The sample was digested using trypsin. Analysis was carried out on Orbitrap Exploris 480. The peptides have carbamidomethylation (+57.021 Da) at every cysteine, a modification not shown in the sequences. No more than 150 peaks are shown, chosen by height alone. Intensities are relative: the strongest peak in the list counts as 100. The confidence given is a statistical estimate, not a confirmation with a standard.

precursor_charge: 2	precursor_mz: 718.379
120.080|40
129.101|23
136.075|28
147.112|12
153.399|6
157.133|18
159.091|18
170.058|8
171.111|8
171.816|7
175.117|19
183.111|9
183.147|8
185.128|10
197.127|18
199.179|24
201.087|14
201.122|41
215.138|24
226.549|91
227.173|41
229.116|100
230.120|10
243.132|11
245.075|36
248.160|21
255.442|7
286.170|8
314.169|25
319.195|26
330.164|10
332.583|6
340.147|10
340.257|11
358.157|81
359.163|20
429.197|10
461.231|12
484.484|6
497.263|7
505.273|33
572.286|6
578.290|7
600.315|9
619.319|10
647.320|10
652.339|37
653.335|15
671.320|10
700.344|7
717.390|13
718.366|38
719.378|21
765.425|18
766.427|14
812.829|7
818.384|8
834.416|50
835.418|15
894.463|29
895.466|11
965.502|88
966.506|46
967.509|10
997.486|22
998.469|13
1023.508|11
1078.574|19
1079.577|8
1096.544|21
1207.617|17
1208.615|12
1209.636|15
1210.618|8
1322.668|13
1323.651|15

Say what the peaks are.
147.11 y1 | 248.16 y2 | 319.20 y3 | 505.27 y4 | 652.34 y5 | 765.43 y6 | 894.46 y7 | 965.50 y8 | 1078.57 y9 | 1207.62 y10 | 1322.67 y11 | 229.12 b2 | 358.16 b3 | 671.32 b6 | 129.10 y1-18 | 340.15 b3-18 | 201.12 a2 | 330.16 a3 | 157.13 int. IA-28 | 185.13 int. IA | 201.09 int. AE | 215.14 int. EI-28 | 243.13 int. EI | 245.08 int. DE | 314.17 int. EIA | 429.20 int. DEIA | 120.08 imm F | 159.09 imm W | 230.12 b2 isotope | 359.16 b3 isotope | 766.43 y6 isotope | 895.47 y7 isotope | 966.51 y8 isotope | 967.51 y8 2nd isotope | 1079.58 y9 isotope | 1208.62 y10 isotope

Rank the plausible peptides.
  IDEIAEIFWATK 99%